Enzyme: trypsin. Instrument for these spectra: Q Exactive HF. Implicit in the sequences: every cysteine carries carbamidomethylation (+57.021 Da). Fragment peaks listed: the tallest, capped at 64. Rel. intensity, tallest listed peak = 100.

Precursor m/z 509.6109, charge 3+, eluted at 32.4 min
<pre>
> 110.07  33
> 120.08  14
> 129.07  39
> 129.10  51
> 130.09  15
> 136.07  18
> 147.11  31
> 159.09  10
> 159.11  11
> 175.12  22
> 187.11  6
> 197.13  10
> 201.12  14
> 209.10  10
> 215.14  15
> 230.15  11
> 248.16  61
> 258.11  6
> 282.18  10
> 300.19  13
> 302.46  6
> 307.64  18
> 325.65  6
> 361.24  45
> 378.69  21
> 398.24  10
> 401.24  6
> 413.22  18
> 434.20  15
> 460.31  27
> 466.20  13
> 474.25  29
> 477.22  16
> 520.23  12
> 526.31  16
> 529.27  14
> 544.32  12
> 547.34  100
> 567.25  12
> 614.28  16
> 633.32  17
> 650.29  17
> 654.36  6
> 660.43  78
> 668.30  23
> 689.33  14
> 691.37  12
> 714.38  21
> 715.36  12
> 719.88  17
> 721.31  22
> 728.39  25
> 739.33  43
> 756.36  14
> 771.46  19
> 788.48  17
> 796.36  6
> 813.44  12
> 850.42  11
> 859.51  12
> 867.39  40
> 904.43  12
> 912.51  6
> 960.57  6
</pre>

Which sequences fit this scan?
AGEAHTTAQLSVITK
P(correct): 99%

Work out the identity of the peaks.
y5 547.34; y6 660.43; y2 248.16; y1-H2O 129.10; y3 361.24; b8 739.33; b9 867.39; b2 129.07; imm. H 110.07; y1 147.11; y4 460.31; y14^2+ 728.39; b7 668.30; y7-NH3 771.46; y7 788.48; b7-H2O 650.29; y14-NH3^2+ 719.88; y1-NH3 130.09; int IT 215.14; b9^2+ 434.20; int LS 201.12; int LSV 300.19; b5 466.20; b6 567.25; y13-NH3^2+ 691.37; y8 859.51; y2-H2O 230.15; int SV-CO 159.11; int IT-H2O 197.13; int AH 209.10; int LSV-H2O 282.18; b7-H2O^2+ 325.65; int SVIT 401.24; int SV 187.11; y9 960.57; b3 258.11
Likely co-fragmented peptide: LRSELDVVHGNMR [z=3] - y1 175.12; y4 477.22; y5 614.28; b6 714.38; b7 813.44; b8 912.51